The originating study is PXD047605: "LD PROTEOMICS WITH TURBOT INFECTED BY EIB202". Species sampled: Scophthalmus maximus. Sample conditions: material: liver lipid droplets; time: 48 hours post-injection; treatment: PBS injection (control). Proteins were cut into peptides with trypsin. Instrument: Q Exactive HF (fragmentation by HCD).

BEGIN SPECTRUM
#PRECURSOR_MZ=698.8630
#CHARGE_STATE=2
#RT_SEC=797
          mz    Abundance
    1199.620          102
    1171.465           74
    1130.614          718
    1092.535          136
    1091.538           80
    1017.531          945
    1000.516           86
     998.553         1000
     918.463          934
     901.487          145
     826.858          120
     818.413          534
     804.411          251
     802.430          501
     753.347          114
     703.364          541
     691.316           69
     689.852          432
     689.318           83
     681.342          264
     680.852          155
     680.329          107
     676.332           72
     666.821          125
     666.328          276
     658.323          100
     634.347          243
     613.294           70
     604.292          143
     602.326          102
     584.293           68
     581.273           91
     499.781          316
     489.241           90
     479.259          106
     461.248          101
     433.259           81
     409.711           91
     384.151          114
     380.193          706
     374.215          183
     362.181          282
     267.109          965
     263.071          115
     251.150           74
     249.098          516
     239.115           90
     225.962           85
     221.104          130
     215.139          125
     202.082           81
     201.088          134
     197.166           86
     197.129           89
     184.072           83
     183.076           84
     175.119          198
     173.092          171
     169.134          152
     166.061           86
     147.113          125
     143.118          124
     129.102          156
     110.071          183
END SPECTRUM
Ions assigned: b_2 at 267.109, y_9 at 1017.531, y_8 at 918.463, y_10 at 1130.614, b_3 at 380.193, b_2-H2O at 249.098, precursor-H2O²⁺ at 689.852, b_3-H2O at 362.181, y_11²⁺ at 634.347, y_1 at 175.119, imm. H at 110.071, y_3 at 374.215, int. TL at 215.139, b_4 at 479.259, y_5 at 602.326, b_4-H2O at 461.248, y_4 at 489.241, a_2 at 239.115, int. TL-H2O at 197.129, int. HL at 251.150
Suggested sequence: EHLVNTTLDQAR
Assignment confidence: very strong, 99%
Alternatives: n/a
Modified residues: none
Molecular formula: C58H97N19O21
Calculated monoisotopic mass: 1395.7106 Da
Mass error: +0.6 ppm
Cleavages seen: 8 of 11
Precursor neutral mass: 1395.711 Da
Order not shown by the fragments: N5-T7, Q10-A11